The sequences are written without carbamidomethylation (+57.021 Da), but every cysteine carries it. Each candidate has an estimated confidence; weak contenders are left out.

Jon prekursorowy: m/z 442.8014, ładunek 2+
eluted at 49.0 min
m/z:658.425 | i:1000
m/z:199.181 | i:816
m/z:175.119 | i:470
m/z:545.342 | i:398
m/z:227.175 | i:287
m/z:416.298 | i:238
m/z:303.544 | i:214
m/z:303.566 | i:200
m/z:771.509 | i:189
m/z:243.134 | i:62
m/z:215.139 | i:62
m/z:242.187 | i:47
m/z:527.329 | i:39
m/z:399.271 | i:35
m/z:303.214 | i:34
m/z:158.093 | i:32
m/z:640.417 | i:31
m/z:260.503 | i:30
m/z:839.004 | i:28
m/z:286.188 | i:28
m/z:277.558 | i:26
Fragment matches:
mz,ion
175.119,y_1
303.214,y_2
416.298,y_3
658.425,y_5
771.509,y_6
227.175,b_2
158.093,y_1-NH3
286.188,y_2-NH3
399.271,y_3-NH3
640.417,y_5-H2O
199.181,a_2
215.139,int IE-CO
242.187,int LK
243.134,int IE
Best candidate: LIEILKR (confidence 0.70) / LIIELKR (confidence 0.25)
These differ by one swap of neighbours.

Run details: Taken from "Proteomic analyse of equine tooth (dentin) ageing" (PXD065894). Material from Equus caballus was analysed. Sample details: material: dentin. Cleavage enzyme: trypsin. Analysis was carried out on Q Exactive HF.